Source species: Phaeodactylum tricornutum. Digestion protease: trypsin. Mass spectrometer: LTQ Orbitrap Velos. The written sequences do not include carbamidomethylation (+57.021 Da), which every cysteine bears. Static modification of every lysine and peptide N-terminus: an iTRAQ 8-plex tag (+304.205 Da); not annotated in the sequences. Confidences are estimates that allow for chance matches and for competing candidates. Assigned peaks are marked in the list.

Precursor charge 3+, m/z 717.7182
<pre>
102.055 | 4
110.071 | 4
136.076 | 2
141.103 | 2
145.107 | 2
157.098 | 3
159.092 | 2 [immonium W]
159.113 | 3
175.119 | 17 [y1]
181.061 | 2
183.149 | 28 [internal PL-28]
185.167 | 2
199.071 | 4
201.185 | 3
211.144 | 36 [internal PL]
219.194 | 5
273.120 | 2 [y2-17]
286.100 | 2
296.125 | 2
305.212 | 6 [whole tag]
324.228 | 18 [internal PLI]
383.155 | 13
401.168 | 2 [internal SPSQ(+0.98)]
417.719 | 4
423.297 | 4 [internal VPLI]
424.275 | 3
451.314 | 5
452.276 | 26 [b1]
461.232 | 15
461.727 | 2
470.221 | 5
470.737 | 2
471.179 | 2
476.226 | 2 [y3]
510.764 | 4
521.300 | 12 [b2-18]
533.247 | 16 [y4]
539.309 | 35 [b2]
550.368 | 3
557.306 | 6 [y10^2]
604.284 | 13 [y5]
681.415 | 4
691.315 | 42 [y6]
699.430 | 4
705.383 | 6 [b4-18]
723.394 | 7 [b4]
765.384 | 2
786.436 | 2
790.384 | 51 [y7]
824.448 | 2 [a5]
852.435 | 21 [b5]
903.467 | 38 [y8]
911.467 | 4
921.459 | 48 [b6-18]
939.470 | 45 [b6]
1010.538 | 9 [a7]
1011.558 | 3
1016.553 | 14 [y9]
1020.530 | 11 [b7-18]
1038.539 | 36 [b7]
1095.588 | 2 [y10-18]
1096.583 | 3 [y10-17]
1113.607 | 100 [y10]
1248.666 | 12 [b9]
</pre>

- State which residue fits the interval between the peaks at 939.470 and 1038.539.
  Subtraction gives 99.069, which matches the residue mass of valine (V) (99.068).

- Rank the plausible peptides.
  FSPSQ(+0.98)SVPLIVSAGWDR
Probability correct: 99%
Other candidates: none found

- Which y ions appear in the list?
  y1, y3, y4, y5, y6, y7, y8, y9 and y10.

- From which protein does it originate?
  Uncharacterized protein (PHATRDRAFT_28694, B7G365), residues 163 to 179.

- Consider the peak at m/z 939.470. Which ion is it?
  Identity of m/z 939.470: b6 - the first 6 residues (FSPSQS), charge 1+.

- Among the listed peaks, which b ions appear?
  b1, b2, b4, b5, b6, b7 and b9.